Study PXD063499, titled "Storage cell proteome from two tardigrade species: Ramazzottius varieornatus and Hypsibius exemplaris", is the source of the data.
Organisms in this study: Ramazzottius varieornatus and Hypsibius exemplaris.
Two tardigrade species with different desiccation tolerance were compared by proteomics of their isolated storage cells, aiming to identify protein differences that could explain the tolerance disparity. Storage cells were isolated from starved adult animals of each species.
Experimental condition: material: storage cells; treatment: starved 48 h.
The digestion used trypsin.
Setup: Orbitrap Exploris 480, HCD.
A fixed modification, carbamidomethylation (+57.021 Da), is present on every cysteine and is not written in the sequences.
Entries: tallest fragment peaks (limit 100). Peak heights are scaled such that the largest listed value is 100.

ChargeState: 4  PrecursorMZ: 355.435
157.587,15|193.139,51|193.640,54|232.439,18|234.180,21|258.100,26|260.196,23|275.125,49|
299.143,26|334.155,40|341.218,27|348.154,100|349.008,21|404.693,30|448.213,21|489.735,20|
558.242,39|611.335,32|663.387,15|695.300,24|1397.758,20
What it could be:
1. HHGPEHLSTYLK (99%)
Monoisotopic mass: 1417.7102 Da | Share of listed intensity explained: 57% | Backbone bonds with an ion: 6 of 11 | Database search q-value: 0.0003 | Protein: Large ribosomal subunit protein eL21 (RvY_17831-1, A0A1D1W469) | Taxon: Ramazzottius varieornatus | Measured neutral mass: 1417.711 Da | Residues whose order the peaks leave open: G3-E5, T9-Y10, L11-K12
Peak identities:
- 348.154: b6++
- 275.125: b2+
- 558.242: b5+
- 611.335: y5+
- 404.693: b7++
- 299.143: b8+++
- 695.300: b6+
- 260.196: y2+
- 448.213: b8++
- 489.735: b9-H2O++
- 232.439: b6+++